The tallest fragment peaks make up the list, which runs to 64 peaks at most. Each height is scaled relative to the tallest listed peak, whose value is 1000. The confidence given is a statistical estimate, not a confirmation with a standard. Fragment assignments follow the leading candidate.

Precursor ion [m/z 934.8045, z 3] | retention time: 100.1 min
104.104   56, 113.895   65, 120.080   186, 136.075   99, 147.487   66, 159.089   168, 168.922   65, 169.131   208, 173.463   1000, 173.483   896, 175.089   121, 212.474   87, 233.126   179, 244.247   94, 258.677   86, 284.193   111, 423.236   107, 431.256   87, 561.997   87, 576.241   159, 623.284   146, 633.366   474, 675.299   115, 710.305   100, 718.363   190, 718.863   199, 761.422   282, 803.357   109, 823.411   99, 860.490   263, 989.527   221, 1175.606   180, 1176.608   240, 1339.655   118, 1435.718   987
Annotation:
ion	m/z
y3	423.236
y5	633.366
y6	761.422
y7	860.490
y8	989.527
y9	1175.606
y11	1435.718
y11++	718.363
b6	623.284
b7	710.305
a2	175.089
int. PYWE	576.241
immonium F	120.080
immonium Y	136.075
immonium W	159.089
y11++ isotope	718.863
y9 isotope	1176.608
Ranked matches:
  AMYSGISLFSNPVPYWEVQPITFR 0.90
PTMs: none | Molecular formula: C133H192N30O35S | Theoretical neutral mass: 2801.3887 Da | Share of listed intensity explained: 54% | Order not shown by the fragments: A1-I6, L8-V13, P14-Y15, P20-I21, T22-R24

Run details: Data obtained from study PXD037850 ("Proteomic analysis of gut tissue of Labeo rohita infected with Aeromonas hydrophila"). organism=Labeo rohita. Proteomic comparison of intestine tissue of Labeo rohita (rohu) infected with Aeromonas hydrophila versus PBS-injected controls, sampled 48 hours after challenge. Label-free discovery proteomics on four pooled samples per group, with targeted SRM validation. Sample details: material: intestine tissue; treatment: vehicle (PBS injection); time: 48 hours post infection. Digestion: trypsin. Which instrument and fragmentation? Orbitrap Fusion and HCD.